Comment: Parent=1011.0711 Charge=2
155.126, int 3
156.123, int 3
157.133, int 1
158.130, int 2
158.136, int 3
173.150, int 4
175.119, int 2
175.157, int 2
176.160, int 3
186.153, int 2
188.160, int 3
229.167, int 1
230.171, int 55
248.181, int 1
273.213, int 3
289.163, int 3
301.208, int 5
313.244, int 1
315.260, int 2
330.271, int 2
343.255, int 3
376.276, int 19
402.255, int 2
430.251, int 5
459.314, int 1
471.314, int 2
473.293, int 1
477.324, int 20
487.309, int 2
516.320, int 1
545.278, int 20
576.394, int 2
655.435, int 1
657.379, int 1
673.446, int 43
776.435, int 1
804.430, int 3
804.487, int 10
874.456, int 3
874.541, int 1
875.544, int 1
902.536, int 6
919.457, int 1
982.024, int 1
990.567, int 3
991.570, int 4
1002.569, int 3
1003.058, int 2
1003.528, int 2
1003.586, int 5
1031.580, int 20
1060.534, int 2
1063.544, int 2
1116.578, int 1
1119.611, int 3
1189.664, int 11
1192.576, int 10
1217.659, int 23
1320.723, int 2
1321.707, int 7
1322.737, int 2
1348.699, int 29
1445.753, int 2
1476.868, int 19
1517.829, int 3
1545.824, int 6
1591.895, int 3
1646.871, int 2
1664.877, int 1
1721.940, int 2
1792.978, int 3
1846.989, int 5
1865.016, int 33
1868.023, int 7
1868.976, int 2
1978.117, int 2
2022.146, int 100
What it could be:
1) (+229.16)-AEDK(+229.16)EWMPVTK(+229.16), probability 0.99
PTMs: a TMT 6/10/11-plex tag on the N-terminus, a TMT 6/10/11-plex tag on K4 and a TMT 6/10/11-plex tag on K11; Chemical formula: C83[13C]12H152N17[15N]3O25S; Backbone bonds with an ion: 10 of 10; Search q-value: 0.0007; Organism: Homo sapiens; Measured neutral mass: 2020.128 Da
Matched peaks:
230.171  cleaved tag
273.213  a1
301.208  b1
376.276  y1
402.255  a2
430.251  b2
459.314  y2-H2O
473.293  int. DK(+229.16)
477.324  y2
487.309  int. K(+229.16)E
545.278  b3
576.394  y3
655.435  y4-H2O
673.446  y4
804.430  int. K(+229.16)EWM
804.487  y5
874.541  a4
875.544  a4 13C
902.536  b4
990.567  y6
1003.586  a5
1031.580  b5
1119.611  y7
1189.664  a6
1217.659  b6
1348.699  b7
1445.753  b8
1476.868  y8
1591.895  y9

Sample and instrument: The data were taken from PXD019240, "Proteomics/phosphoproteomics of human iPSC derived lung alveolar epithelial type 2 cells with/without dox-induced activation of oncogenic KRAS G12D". Source organism: Homo sapiens. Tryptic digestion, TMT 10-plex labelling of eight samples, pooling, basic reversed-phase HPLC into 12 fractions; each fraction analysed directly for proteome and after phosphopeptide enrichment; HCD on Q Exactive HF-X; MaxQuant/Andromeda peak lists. Sample conditions: strain: iPSC line with NKX2-1 GFP and SFTPC tdTomato reporters; material: iPSC-derived alveolar epithelial type 2 cells; genotype: doxycycline-inducible KRAS G12D in AAVS1; extract: whole proteome; tmt mix: doxycycline vs vehicle. The sample was digested using trypsin. Measured on Q Exactive HF-X. Fragment m/z values are singly charged equivalents where a charge could be assigned, and as recorded otherwise.